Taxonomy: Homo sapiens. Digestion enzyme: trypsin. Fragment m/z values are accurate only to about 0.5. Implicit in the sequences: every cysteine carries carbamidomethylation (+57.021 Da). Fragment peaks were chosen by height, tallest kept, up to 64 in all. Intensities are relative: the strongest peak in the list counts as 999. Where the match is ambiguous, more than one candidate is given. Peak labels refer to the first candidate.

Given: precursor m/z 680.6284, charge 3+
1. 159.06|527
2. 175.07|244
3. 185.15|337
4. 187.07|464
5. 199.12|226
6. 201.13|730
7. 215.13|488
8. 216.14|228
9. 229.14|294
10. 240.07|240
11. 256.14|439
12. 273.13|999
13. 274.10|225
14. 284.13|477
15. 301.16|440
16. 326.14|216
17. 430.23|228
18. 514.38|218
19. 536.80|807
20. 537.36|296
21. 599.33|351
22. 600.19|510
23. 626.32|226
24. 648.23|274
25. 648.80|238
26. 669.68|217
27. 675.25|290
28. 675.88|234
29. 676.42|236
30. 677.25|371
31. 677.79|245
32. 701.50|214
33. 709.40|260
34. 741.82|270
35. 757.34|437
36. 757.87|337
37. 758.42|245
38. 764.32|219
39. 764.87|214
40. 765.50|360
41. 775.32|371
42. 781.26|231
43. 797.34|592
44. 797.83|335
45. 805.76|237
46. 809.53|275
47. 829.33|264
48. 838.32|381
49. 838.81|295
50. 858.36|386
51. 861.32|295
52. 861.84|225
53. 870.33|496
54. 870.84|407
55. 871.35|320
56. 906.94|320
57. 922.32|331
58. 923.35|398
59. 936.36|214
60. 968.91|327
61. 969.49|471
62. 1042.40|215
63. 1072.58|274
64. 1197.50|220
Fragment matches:
y1 +R 175.07
y5 775.32
y6 +M[+15.9949] 922.32
y8 +FK 1197.50
y8(2+) 599.33
y9(2+) +V 648.80
y10(2+) +G 677.25
y11(2+) +E 741.82
y12(2+) +Q 805.76
y13(2+) +E 870.33
b2 +NW 301.16
b3 +E 430.23
y5-H2O 757.34
a2 273.13
W immonium 159.06
Interpretation: NWEQEGVFKM[+15.9949]CYNYR, probability 0.99
PTMs: oxidation on M10 | Chemical formula: C90H126N24O27S2 | Precursor error: -1.6 ppm | Share of listed intensity explained: 26% | From protein: Mucin-5B (MUC5B, Q9HC84) | Protein's organism: Homo sapiens | Residues the ladder does not order: N1-W2, F8-K9, C11-Y14